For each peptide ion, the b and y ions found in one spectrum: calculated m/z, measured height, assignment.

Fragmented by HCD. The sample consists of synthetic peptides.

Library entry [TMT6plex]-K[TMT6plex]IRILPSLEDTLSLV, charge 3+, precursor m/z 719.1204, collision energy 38
118.0863 / 3 y1, 231.1703 / 14 y2, 318.2024 / 1 y3, 428.8103 / 2 b3^2, 485.3523 / 1 b4^2,
541.8943 / 7 b5^2, 587.4281 / 1 b1, 633.9368 / 12 b7^2, 690.4788 / 17 b8^2, 755.0001 / 31 b9^2,
812.5135 / 100 b10^2, 863.0374 / 40 b11^2, 919.5794 / 11 b12^2, 963.0954 / 7 b13^2, 1082.7814 / 2 b5

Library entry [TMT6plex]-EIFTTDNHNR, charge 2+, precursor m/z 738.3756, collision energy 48
175.1190 / 36 y1, 289.1619 / 12 y2, 359.2128 / 100 b1, 426.2208 / 8 y3, 472.2969 / 35 b2,
540.2637 / 33 y4, 619.3653 / 16 b3, 655.2906 / 2 y5, 720.4130 / 6 b4, 756.3383 / 2 y6,
821.4606 / 1 b5, 857.3860 / 1 y7, 936.4876 / 8 b6, 1004.4544 / 1 y8, 1050.5305 / 2 b7

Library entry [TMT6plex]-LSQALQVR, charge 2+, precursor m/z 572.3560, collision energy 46
175.1190 / 86 y1, 258.1686 / 2 y4^2, 274.1874 / 12 y2, 343.2543 / 31 b1, 402.2459 / 6 y3,
430.2863 / 27 b2, 515.3300 / 7 y4, 558.3448 / 88 b3, 586.3671 / 10 y5, 629.3820 / 100 b4,
742.4661 / 26 b5, 801.4577 / 23 y7, 870.5247 / 7 b6

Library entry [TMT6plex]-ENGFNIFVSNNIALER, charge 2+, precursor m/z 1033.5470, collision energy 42
175.1190 / 83 y1, 304.1616 / 9 y2, 359.2128 / 52 b1, 417.2456 / 9 y3, 473.2557 / 28 b2,
488.2827 / 17 y4, 530.2772 / 37 b3, 601.3668 / 9 y5, 677.3456 / 28 b4, 715.4097 / 7 y6,
791.3885 / 100 b5, 829.4526 / 5 y7, 904.4726 / 43 b6, 916.4847 / 12 y8, 1015.5531 / 6 y9,
1051.5410 / 19 b7, 1150.6094 / 7 b8, 1162.6215 / 10 y10, 1275.7056 / 3 y11, 1389.7485 / 5 y12

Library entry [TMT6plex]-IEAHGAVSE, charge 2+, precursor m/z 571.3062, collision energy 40
148.0604 / 2 y1, 235.0925 / 7 y2, 340.7001 / 57 b4^2, 343.2543 / 2 b1, 369.2108 / 100 b5^2,
404.7294 / 28 b6^2, 454.2636 / 2 b7^2, 472.2969 / 11 b2, 543.3340 / 28 b3, 680.3929 / 3 b4,
737.4144 / 4 b5, 808.4515 / 3 b6

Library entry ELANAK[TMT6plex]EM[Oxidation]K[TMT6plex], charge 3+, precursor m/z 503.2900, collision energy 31
243.1339 / 30 b2, 262.1592 / 5 y2^2, 314.1711 / 6 b3, 326.6805 / 4 y3^2, 376.2757 / 62 y1,
428.2140 / 4 b4, 493.2794 / 1 b7^2, 499.2511 / 5 b5, 505.3094 / 87 y4^2, 523.3112 / 29 y2,
540.8280 / 63 y5^2, 597.8495 / 72 y6^2, 633.3680 / 100 y7^2, 652.3537 / 45 y3, 689.9100 / 3 y8^2

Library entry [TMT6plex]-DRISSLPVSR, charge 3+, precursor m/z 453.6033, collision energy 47
175.1190 / 100 y1, 229.6397 / 10 y4^2, 251.1528 / 28 b2^2, 262.1510 / 19 y2, 307.6948 / 3 b3^2,
345.1971 / 41 b1, 351.2108 / 7 b4^2, 361.2194 / 26 y3, 394.7268 / 43 b5^2, 451.2689 / 16 b6^2,
458.2722 / 72 y4, 499.7953 / 12 b7^2, 571.3562 / 9 y5, 658.3882 / 15 y6, 745.4203 / 20 y7,
858.5043 / 5 y8

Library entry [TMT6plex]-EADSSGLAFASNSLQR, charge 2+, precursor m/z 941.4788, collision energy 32
175.1190 / 35 y1, 303.1775 / 6 y2, 359.2128 / 41 b1, 416.2616 / 4 y3, 430.2499 / 19 b2,
503.2936 / 7 y4, 545.2769 / 100 b3, 617.3365 / 5 y5, 632.3089 / 12 b4, 704.3686 / 10 y6,
719.3409 / 11 b5, 775.4057 / 13 y7, 776.3624 / 17 b6, 889.4465 / 24 b7, 922.4741 / 13 y8,
960.4836 / 26 b8, 993.5112 / 16 y9, 1106.5953 / 4 y10, 1107.5520 / 14 b9, 1163.6167 / 10 y11,
1178.5891 / 10 b10, 1250.6488 / 9 y12, 1265.6211 / 3 b11, 1337.6808 / 42 y13, 1379.6641 / 3 b12,
1452.7078 / 9 y14, 1466.6960 / 2 b13, 1523.7449 / 15 y15, 1579.7802 / 2 b14, 1707.8387 / 5 b15

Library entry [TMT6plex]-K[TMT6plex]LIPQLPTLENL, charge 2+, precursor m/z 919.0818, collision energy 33
132.1019 / 2 y1, 246.1448 / 10 y2, 375.1874 / 3 y3, 488.2715 / 3 y4, 576.3995 / 100 b6^2,
587.4281 / 10 b1, 624.9258 / 6 b7^2, 675.4497 / 43 b8^2, 686.3719 / 27 y6, 700.5121 / 16 b2,
731.9917 / 14 b9^2, 796.5130 / 27 b10^2, 799.4560 / 4 y7, 813.5963 / 51 b3, 853.5345 / 10 b11^2,
1024.5674 / 6 y9, 1038.7075 / 12 b5, 1151.7916 / 25 b6, 1349.8921 / 1 b8